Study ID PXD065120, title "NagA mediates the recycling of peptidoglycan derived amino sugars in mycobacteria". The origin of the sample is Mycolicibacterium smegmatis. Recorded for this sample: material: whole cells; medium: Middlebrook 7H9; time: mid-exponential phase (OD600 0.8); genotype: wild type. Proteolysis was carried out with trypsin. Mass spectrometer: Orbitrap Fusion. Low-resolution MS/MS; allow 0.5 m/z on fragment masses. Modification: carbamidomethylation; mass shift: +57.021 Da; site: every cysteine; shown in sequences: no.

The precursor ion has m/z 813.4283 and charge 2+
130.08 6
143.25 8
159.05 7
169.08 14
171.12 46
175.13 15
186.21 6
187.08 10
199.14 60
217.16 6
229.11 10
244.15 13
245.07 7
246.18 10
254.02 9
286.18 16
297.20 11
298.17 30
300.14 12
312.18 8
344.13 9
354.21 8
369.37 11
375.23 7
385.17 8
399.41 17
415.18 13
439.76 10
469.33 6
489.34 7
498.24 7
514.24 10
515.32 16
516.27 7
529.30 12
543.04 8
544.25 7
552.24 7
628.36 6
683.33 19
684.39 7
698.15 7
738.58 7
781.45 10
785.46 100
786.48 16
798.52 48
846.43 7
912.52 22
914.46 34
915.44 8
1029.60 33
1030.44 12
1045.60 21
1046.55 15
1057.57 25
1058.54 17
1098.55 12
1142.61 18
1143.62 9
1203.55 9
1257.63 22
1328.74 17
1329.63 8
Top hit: VVVADLDEPGAAATAAR
Confidence: high, 99%
Other contenders: none in contention
Chemical formula: C69H116N20O25
Precursor mass error: -0.0 ppm
Matched intensity: 50%
From protein: Short-chain dehydrogenase/reductase SDR (MSMEI_1718, I7F9D7)
Organism: Mycolicibacterium smegmatis
Residues the ladder does not order: P9-A12, A13-A15
Assigned peaks: 175.13 y1 | 246.18 y2 | 489.34 y5 | 785.46 y9 | 914.46 y10 | 1029.60 y11 | 515.32 y11^2 | 1142.61 y12 | 1257.63 y13 | 1328.74 y14 | 199.14 b2 | 298.17 b3 | 369.37 b4 | 229.11 y2-NH3 | 300.14 y3-NH3 | 171.12 a2 | 786.48 y9+i | 915.44 y10+i | 1030.44 y11+i | 1143.62 y12+i | 1329.63 y14+i